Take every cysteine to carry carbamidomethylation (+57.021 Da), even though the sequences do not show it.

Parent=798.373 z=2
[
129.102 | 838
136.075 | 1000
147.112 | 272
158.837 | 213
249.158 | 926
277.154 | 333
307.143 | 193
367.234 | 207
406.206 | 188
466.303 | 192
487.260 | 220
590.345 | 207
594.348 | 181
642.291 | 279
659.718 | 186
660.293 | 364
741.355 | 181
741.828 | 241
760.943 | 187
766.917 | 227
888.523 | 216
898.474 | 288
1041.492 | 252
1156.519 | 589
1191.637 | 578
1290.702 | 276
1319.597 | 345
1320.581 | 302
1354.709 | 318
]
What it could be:
- IYYN(+0.98)GDKVTYACK (99%)
Mods: deamidation on N4 | Bonds covered: 8 of 12 | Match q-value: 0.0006 | Protein: Coagulation factor XIII B chain (F13B, P05160) | Location: 353-365
Peaks accounted for: 147.112 y1, 307.143 y2, 642.291 y5, 741.355 y6, 1041.492 y9, 1156.519 y10, 1319.597 y11, 660.293 y11 2+, 741.828 y12 2+, 277.154 b2, 129.102 y1-H2O, 249.158 a2, 136.075 Imm-Y

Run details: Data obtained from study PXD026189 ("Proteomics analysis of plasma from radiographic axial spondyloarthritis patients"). Taxon: Homo sapiens. Conditions of this sample: material: depleted plasma; treatment: adalimumab; clinical group: axial spondyloarthritis, non-responder. Digest: trypsin. The experiment used Q Exactive HF as its mass spectrometer.